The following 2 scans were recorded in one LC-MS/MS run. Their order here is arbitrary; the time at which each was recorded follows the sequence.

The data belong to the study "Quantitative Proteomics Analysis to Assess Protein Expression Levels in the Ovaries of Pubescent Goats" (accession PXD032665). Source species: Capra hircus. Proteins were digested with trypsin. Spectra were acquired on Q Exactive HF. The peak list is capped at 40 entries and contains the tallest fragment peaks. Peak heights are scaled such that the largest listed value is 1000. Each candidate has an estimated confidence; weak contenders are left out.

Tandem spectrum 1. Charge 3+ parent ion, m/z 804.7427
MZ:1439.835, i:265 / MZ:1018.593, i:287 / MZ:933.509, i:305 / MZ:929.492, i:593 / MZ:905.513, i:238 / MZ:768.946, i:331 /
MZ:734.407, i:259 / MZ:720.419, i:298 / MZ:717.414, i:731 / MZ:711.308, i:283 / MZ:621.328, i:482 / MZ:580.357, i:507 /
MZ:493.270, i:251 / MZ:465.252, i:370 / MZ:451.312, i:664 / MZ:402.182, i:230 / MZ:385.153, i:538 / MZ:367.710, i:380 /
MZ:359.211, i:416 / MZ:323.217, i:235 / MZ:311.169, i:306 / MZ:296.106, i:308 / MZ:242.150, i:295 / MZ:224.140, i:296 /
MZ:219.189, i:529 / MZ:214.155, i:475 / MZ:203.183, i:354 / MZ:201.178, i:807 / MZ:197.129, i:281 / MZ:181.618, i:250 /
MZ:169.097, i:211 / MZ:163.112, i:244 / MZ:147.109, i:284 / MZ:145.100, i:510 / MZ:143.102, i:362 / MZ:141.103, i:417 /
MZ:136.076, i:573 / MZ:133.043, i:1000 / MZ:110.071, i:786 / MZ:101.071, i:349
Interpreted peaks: 101.071: immonium Q, 110.071: immonium H, 133.043: immonium C(cam), 136.076: immonium Y, 359.211: y(3)++, 451.312: y(1)+, 465.252: y(5)++, 493.270: b(1)+, 580.357: y(2)+, 621.328: b(2)+, 717.414: y(3)+, 734.407: b(3)+, 905.513: a(5)+, 929.492: y(5)+, 933.509: b(5)+
Proposed sequence: (itraq8)-M(cam)QLAQLC(cam)YNPDHEK(itraq8), 90%
Retention time: 40.1 min

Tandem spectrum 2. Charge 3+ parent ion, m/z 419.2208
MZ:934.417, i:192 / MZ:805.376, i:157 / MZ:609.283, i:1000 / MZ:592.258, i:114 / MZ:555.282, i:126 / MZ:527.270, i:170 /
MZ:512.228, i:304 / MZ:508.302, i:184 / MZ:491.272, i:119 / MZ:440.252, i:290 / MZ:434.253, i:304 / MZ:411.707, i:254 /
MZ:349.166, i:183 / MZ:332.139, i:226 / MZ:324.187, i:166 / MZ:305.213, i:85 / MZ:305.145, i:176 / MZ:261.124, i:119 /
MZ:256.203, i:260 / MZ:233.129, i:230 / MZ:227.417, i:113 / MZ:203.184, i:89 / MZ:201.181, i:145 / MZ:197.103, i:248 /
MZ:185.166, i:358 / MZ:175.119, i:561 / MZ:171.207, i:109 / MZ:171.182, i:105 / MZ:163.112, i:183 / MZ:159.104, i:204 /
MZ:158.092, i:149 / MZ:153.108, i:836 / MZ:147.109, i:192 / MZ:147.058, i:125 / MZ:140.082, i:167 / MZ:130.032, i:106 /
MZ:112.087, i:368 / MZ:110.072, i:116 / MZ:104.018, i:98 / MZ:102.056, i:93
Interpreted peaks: 102.056: immonium E, 112.087: immonium R-NH3, 158.092: y(1)-NH3+, 175.119: y(1)+, 233.129: internal PY-CO, 261.124: internal PY, 305.145: y(4)++, 305.213: cleaved tag, 332.139: y(2)-NH3+, 349.166: y(2)+, 411.707: y(6)++, 434.253: b(1)+, 491.272: b(2)+, 512.228: y(3)+, 592.258: y(4)-NH3+, 609.283: y(4)+, 805.376: y(6)-NH3+
Proposed sequence: (itraq8)-EGRPYC(pam)R, 90%
Retention time: 17.0 min